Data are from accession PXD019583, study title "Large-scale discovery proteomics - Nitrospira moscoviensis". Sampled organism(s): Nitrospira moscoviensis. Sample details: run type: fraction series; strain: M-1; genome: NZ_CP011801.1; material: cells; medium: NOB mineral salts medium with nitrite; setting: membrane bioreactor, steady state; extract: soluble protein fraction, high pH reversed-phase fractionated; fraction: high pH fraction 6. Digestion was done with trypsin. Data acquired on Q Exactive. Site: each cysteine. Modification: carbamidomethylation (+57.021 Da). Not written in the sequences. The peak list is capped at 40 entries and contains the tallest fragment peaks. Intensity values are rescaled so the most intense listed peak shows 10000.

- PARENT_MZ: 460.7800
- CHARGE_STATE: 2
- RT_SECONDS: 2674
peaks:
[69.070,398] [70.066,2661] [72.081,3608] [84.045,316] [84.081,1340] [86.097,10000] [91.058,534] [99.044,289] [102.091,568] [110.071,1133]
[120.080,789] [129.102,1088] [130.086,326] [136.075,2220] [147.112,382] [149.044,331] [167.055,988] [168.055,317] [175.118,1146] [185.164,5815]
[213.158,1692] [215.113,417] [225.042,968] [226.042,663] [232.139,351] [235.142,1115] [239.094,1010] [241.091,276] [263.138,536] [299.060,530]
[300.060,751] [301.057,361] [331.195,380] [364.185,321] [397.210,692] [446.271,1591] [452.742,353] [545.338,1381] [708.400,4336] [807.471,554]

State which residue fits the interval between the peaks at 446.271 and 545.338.
Delta = 99.067; match: valine (V) (residue mass 99.068).

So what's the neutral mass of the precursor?
919.545 Da, obtained as 2 × (m/z − 1.00728).

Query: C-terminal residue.
R, arginine.

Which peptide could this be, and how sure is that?
IVYVTLGR
ID confidence: high

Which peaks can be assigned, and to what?
72.08 imm. V, 86.10 imm. L/I, 136.08 imm. Y, 175.12 y1, 185.16 a2, 213.16 b2, 215.11 y2-17, 232.14 y2, 235.14 int. VY-28, 263.14 int. VY, 364.19 int. YVT, 446.27 y4, 545.34 y5, 708.40 y6, 807.47 y7

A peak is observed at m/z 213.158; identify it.
The signal at m/z 213.158 corresponds to b2, namely the first 2 residues (IV), charge 1+.

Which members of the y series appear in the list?
y1, y2, y4, y5, y6 and y7.

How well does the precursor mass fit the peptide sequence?
The mass error is -4.0 ppm, as the calculated m/z is 460.7818.